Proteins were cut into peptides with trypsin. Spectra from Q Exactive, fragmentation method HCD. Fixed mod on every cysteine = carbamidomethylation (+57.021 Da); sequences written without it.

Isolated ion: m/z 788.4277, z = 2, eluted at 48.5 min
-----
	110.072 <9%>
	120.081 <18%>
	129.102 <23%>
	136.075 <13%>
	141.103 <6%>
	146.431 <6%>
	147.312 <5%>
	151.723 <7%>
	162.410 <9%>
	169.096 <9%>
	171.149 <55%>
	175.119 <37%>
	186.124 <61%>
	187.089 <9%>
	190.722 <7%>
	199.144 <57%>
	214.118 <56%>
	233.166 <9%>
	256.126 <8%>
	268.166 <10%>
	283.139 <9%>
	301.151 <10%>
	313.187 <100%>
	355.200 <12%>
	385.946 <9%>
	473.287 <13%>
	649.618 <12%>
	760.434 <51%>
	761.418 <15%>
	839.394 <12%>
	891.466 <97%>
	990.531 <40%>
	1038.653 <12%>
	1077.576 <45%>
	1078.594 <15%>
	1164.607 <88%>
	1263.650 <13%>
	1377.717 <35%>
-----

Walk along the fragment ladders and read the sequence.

The precursor m/z of 788.4277 at charge 2+ translates to a neutral mass of 1574.841 Da.

y ladder from the C-terminus, baseline water + proton = 19.018:
y1 175.119: +156.101 = R
y? 473.287: +298.168 = an open gap
y? 760.434: +287.147 = a mass that would fit M + R
y? 891.466: +131.032 = M
y? 990.531: +99.065 = V
y? 1077.576: +87.045 = S
y? 1164.607: +87.031 = S
y? 1377.717: +213.110 = a mass that would fit G + R, or N + V
The whole peptide (MH+) lies 198.13 above the last y ion, matching a mass that would fit V + V

Here is the b series, read from the N-terminus and starting from a proton (1.007):
b2 199.144: +198.137 = a mass that would fit V + V
b3 313.187: +114.043 = N

Given the precursor mass, the b ion at 313.187 and the y ion at 1164.607 break bonds that are 99.06 apart: V

What the steps support is [198.137 Da]NVSSVM[287.147 Da][298.168 Da]R; they leave the rest open.

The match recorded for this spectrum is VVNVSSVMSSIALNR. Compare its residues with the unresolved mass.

198.137 Da is VV, whose residues add up to 198.137.
287.147 Da is SSI, whose residues add up to 287.148.
298.168 Da is ALN, whose residues add up to 298.164.
Whole peptide: calculated 1574.845 Da, measured 1574.841.

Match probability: 0.99
Fragment assignments: 171.149: a2, 175.119: y1, 186.124: VN-28 internal, 199.144: b2, 214.118: VN internal, 283.139: NVS-18 internal, 301.151: NVS internal, 313.187: b3, 473.287: y4, 760.434: y7, 891.466: y8, 990.531: y9, 1077.576: y10, 1164.607: y11, 1377.717: y13